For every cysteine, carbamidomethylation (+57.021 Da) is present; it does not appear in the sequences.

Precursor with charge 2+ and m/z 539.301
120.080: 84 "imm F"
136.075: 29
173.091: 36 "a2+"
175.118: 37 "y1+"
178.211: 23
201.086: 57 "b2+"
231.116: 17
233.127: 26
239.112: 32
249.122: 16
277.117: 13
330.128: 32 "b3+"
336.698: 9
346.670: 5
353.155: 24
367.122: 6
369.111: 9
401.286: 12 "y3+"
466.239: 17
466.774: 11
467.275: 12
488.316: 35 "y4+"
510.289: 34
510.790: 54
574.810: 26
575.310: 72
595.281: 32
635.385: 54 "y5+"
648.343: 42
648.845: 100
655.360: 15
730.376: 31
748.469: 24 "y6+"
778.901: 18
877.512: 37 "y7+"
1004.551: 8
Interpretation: AEELFSLLR
Confidence in the match: firm
Other possibilities: none
Modified residues: none | Formula: C49H80N12O15 | Calculated monoisotopic mass: 1076.5866 Da | Cleavages seen: 6 of 8 | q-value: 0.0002 | Source protein: ATP synthase gamma chain (atpG, A0R201) | Taxon: Mycolicibacterium smegmatis | Residues the ladder does not order: A1-E2

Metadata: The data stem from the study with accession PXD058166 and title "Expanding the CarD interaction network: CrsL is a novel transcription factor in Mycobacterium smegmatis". Species: Mycolicibacterium smegmatis. FLAG pull-downs were used to find interaction partners of the essential transcription factor CarD and of ApeB in Mycobacterium smegmatis. Eluates from CarD-FLAG, ApeB-FLAG and untagged wild-type strains were analysed at exponential and stationary growth phase, one run each. Sample conditions: material: cells; genotype: ApeB-FLAG; treatment: anhydrotetracycline induction; dose: 10 ng/mL anhydrotetracycline; time: stationary phase (24 h); medium: Middlebrook 7H9 with 0.2% glycerol and 0.05% Tween 80; extract: anti-FLAG immunoprecipitation eluate. enzyme=trypsin. For these measurements the instrument was Orbitrap Fusion Lumos and fragmentation was done by HCD.